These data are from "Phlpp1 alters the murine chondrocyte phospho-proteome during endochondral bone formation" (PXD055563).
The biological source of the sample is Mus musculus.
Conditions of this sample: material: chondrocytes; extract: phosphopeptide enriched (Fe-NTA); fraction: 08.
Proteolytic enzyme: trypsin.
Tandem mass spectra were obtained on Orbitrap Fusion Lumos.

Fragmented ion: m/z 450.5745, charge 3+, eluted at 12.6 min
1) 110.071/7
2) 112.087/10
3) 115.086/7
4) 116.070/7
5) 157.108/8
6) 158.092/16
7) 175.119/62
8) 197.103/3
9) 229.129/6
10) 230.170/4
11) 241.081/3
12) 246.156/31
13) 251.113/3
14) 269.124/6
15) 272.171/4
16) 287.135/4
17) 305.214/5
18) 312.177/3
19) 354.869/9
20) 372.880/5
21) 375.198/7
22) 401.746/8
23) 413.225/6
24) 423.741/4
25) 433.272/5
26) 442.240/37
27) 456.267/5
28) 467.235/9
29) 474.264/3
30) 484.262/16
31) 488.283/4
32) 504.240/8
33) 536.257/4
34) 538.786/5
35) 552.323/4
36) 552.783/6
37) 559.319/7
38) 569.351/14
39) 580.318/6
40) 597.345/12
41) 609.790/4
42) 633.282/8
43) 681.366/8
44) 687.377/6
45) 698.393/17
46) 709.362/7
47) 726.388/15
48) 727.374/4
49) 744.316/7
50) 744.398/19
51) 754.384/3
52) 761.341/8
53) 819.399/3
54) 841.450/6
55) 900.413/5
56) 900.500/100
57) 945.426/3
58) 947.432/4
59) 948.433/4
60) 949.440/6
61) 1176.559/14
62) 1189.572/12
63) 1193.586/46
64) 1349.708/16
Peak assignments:
mz,ion
175.119,y1
246.156,y2
375.198,y3
504.240,y4
633.282,y5
761.341,y6
433.272,b1
423.741,b4^2
552.783,b6^2
157.108,y1-H2O
158.092,y1-NH3
229.129,y2-NH3
744.316,y6-NH3
900.413,y7-NH3
1349.708,precursor
112.087,imm(R-NH3)
305.214,cleaved tag
First choice: [TMTpro]-QRQEEEAR (prob. 0.99)
Theoretical neutral mass: 1348.7020 Da | Protein match: 26S proteasome non-ATPase regulatory subunit 4 (Psmd4, O35226) | Measured neutral mass: 1348.702 Da